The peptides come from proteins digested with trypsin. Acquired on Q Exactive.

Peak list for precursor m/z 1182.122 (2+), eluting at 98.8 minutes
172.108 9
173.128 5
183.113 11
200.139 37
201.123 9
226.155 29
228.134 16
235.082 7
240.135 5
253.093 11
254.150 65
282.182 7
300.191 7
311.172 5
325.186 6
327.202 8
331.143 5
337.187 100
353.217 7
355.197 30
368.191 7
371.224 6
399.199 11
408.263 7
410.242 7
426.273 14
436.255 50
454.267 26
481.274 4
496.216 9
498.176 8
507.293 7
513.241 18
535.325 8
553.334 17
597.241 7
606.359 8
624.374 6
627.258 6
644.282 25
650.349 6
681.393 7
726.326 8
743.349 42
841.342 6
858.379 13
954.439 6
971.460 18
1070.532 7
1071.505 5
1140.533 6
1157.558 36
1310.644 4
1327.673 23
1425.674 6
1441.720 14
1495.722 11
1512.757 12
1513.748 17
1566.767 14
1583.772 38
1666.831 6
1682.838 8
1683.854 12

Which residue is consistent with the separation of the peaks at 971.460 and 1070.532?
The gap equals 99.072 and corresponds to valine (V), which has a residue mass of 99.068.

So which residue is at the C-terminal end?
That is lysine (K).

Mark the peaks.
y3 (399.199); y4 (513.241); y5 (644.282); y6 (743.349); y7 (858.379); y8 (971.460); y9 (1070.532); y10 (1157.558); y12 (1327.673); y13 (1441.720); y14 (1512.757); y15 (1583.772); y16 (1682.838); b2 (228.134); b3 (325.186); b5 (481.274); b7 (681.393); y4-NH3 (496.216); y5-NH3 (627.258); y6-NH3 (726.326); y7-NH3 (841.342); y8-NH3 (954.439); y10-NH3 (1140.533); y12-NH3 (1310.644); y14-NH3 (1495.722); y15-NH3 (1566.767); a2 (200.139); int VT-CO (173.128); int VT-H2O (183.113); int VT (201.123); int HD (253.093); int PGV (254.150); int VTV-H2O (282.182); int VTV (300.191); int PGVT (355.197); int PGVTV (454.267); int MNHD (498.176); int PGVTVV (553.334); y14 iso1 (1513.748); y16 iso1 (1683.854)

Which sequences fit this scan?
- NIPGVTVVAANGLSVLDVMNHDK (confidence 0.99)

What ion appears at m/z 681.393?
The ion b7 gives the peak at m/z 681.393; it corresponds to the first 7 residues (NIPGVTV), charge 1+.

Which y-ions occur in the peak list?
y3, y4, y5, y6, y7, y8, y9, y10, y12, y13, y14, y15 and y16.

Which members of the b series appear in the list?
b2, b3, b5 and b7.

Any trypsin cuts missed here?
There are none.